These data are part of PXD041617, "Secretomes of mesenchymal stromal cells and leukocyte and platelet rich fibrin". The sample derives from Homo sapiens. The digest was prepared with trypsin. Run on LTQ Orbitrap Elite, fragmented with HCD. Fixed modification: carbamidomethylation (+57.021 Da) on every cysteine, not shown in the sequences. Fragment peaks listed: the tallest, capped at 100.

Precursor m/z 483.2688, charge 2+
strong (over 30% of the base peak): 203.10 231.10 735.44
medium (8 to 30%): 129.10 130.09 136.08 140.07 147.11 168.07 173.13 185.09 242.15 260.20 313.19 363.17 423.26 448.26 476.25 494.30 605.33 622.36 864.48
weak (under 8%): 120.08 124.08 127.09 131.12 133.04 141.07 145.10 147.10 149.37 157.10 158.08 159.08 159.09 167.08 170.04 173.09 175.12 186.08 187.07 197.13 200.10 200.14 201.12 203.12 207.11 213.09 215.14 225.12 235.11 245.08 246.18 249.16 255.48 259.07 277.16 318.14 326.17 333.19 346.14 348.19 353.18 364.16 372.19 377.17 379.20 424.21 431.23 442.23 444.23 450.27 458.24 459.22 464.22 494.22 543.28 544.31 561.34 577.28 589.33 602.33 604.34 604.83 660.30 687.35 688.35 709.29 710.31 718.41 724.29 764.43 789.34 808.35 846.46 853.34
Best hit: TELQAYIK
Est. probability: 99%
Mods: none; Formula: C44H72N10O14; Monoisotopic mass: 964.5229 Da; Error: +0.1 ppm; Share of listed intensity explained: 66%; Cleavages seen: 7 of 7; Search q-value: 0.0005; Precursor neutral mass: 964.523 Da; Specificity: one end was not made by the enzyme
Peak assignments: 147.11 (y1), 260.20 (y2), 423.26 (y3), 494.30 (y4), 622.36 (y5), 735.44 (y6), 864.48 (y7), 231.10 (b2), 543.28 (b5), 129.10 (y1-18), 130.09 (y1-17), 605.33 (y5-17), 718.41 (y6-17), 846.46 (y7-18), 213.09 (b2-18), 326.17 (b3-18), 203.10 (a2), 200.10 (internal QA), 207.11 (internal AY-28), 235.11 (internal AY), 242.15 (internal LQ), 313.19 (internal LQA), 348.19 (internal AYI), 363.17 (internal QAY), 442.23 (internal ELQA), 476.25 (internal LQAY), 136.08 (immonium Y)